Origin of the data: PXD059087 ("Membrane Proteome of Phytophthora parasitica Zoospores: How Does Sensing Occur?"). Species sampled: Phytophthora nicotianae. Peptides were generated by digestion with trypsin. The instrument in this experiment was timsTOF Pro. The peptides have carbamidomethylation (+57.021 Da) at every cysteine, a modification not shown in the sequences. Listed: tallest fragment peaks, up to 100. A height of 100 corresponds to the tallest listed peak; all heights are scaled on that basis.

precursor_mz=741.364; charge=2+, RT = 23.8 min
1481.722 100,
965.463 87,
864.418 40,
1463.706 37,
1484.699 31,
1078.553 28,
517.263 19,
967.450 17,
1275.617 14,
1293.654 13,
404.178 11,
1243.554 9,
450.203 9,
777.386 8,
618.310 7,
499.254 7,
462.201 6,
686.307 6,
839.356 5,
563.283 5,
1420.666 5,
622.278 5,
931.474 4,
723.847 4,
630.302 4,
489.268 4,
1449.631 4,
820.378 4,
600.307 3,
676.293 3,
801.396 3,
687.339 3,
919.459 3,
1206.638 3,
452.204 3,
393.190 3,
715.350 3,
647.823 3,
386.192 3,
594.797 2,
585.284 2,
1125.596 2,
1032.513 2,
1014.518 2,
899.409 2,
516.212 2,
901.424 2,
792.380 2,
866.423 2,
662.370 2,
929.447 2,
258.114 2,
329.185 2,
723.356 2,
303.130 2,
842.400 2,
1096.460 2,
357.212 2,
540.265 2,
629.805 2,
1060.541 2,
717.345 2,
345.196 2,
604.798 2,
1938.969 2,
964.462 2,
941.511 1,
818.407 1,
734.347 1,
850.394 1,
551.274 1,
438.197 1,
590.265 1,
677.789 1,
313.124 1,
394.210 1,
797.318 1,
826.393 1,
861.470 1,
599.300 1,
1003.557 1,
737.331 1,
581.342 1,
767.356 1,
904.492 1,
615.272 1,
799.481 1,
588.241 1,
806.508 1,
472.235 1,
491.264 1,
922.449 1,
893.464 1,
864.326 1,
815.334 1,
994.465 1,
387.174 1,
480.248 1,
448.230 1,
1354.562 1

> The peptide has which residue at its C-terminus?
Lysine, symbol K.

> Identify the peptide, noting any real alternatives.
TSSQITSDVIGN(deam)MK 90%

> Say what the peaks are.
450.203 [y4]; 563.283 [y5 +I]; 777.386 [y7 +DV]; 864.418 [y8 +S]; 965.463 [y9 +T]; 1078.553 [y10 +I]; 1293.654 [y12 +SQ]; 404.178 [b4]; 517.263 [b5 +I]; 618.310 [b6 +T]; 820.378 [b8 +SD]; 1032.513 [b10 +VI]; 1060.541 [y10-H2O]; 594.797 [y11-H2O++]; 1275.617 [y12-H2O]; 499.254 [b5-H2O]; 600.307 [b6-H2O]; 687.339 [b7-H2O]; 901.424 [b9-H2O]; 1014.518 [b10-H2O]; 489.268 [a5]; 792.380 [a8]; 1481.722 [p]; 303.130 [int. SSQ]; 329.185 [int. SQI]